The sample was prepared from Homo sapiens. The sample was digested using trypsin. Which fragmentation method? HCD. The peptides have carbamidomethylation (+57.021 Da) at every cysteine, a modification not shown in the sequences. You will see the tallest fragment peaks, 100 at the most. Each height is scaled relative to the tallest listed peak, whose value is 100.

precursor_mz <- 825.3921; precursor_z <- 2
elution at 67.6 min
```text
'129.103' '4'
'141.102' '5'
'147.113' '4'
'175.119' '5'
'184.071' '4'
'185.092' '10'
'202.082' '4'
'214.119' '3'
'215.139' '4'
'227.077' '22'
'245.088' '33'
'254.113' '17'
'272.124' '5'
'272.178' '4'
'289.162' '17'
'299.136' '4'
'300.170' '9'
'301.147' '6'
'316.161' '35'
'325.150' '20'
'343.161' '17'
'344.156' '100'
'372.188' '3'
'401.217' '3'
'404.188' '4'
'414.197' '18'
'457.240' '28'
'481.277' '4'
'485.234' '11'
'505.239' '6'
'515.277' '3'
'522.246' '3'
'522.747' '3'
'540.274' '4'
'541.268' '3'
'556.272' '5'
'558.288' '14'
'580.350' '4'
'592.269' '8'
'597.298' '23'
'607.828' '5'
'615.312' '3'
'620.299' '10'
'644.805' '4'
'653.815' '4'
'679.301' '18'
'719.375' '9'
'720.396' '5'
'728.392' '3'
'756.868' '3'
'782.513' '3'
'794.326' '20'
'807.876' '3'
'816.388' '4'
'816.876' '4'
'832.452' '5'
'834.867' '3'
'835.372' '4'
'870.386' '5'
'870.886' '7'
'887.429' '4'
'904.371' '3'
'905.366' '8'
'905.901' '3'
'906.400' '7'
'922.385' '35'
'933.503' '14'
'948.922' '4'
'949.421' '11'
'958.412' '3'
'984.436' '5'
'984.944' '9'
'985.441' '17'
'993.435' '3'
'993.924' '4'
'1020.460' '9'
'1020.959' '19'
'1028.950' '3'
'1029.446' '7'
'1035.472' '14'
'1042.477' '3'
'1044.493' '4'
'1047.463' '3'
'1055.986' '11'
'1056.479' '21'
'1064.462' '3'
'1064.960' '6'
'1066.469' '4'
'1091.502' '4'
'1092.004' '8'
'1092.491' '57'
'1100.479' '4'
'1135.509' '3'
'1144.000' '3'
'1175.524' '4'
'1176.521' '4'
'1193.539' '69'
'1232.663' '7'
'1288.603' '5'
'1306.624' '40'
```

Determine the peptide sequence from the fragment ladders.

Precursor m/z 825.3921 at 2+ works out to 1648.770 Da neutral mass.

Reading from the C-terminal end, the y series starts at water plus a proton (19.018):
y1 175.119: +156.101 = R
y2 289.162: +114.043 = N
y3 404.188: +115.026 = D
y4 505.239: +101.051 = T
y5 592.269: +87.030 = S
y6 679.301: +87.032 = S
y7 794.326: +115.025 = D
y8 922.385: +128.059 = Q
y9 1035.472: +113.087 = L/I
y10 1092.491: +57.019 = G
y11 1193.539: +101.048 = T
y12 1306.624: +113.085 = L/I
Last y -> MH+ (whole peptide): 343.15 = a gap that this step does not resolve

In the b series, reading runs from the N-terminus and begins at a proton (1.007):
b2 245.088: +244.081 = possibly D + E, or M(+15.99) + P (order not shown)
b3 344.156: +99.068 = V
b4 457.240: +113.084 = L/I
b5 558.288: +101.048 = T
b6 615.312: +57.024 = G
b7 728.392: +113.080 = L/I

These steps get as far as [244.081]VLTGLQDSSTDNR, leaving the gaps open. L = Leu or Ile.

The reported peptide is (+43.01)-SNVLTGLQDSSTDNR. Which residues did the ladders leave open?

(+43.01)-SN weighs 244.081, for the gap of 244.081.
The peptide's calculated mass is 1648.765 Da.

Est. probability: 99%
Fragment ions:
344.156  b3
1193.539  y11
1092.491  y10
1306.624  y12
922.385  y8
316.161  a3
245.088  b2
457.240  b4
597.298  b6-H2O
227.077  b2-H2O
794.326  y7
679.301  y6
414.197  int. GLQD
289.162  y2
1035.472  y9
558.288  b5
592.269  y5
905.366  y8-NH3
505.239  y4
1288.603  y12-H2O
175.119  y1
653.815  y12++
1176.521  y11-NH3
816.876  parent-NH3++
215.139  int. LT
644.805  y12-H2O++
540.274  b5-H2O
816.388  parent-H2O++
1175.524  y11-H2O
404.188  y3
904.371  y8-H2O
615.312  b6
214.119  int. NV
728.392  b7